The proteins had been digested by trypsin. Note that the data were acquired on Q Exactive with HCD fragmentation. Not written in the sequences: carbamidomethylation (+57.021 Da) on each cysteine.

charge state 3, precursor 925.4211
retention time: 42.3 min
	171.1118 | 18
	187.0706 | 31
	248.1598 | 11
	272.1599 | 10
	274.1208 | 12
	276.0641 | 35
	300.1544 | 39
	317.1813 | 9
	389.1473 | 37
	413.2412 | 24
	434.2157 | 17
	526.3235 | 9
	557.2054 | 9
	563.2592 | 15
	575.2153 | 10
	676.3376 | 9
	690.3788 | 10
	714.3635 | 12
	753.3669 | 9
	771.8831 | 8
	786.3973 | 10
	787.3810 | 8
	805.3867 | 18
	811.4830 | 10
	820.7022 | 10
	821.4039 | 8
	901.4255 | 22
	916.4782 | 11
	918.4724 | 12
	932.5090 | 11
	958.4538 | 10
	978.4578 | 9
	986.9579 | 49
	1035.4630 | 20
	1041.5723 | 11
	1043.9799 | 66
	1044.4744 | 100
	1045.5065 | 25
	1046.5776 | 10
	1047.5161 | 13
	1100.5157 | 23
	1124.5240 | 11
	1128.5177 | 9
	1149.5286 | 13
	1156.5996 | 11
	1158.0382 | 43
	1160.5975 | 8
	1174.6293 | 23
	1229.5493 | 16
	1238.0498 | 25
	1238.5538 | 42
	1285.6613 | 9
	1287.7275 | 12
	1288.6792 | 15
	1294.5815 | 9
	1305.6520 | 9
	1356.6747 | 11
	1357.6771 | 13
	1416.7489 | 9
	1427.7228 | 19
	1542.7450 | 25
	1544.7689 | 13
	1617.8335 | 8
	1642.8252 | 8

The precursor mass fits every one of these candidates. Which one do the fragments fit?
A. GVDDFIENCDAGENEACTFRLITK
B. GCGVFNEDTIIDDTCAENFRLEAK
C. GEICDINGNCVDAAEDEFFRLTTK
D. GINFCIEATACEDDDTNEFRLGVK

Choice C (GEICDINGNCVDAAEDEFFRLTTK).

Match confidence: 0.99
Assignments:
187.0706  b2
248.1598  y2
272.1599  a3
274.1208  IC internal
276.0641  CD internal
300.1544  b3
389.1473  ICD internal
557.2054  b5-H2O
575.2153  b5
714.3635  y12²⁺
771.8831  y13²⁺
821.4039  y14²⁺
901.4255  y15²⁺
958.4538  y16²⁺
978.4578  y17-NH3²⁺
986.9579  y17²⁺
1035.4630  y18-NH3²⁺
1041.5723  y8
1043.9799  y18²⁺
1044.4744  y18²⁺ 13C
1100.5157  y19²⁺
1149.5286  y20-NH3²⁺
1156.5996  y9
1158.0382  y20²⁺
1229.5493  y21-NH3²⁺
1238.0498  y21²⁺
1238.5538  y21²⁺ 13C
1285.6613  y10
1294.5815  y22²⁺
1356.6747  y11
1357.6771  y11 13C
1427.7228  y12
1542.7450  y13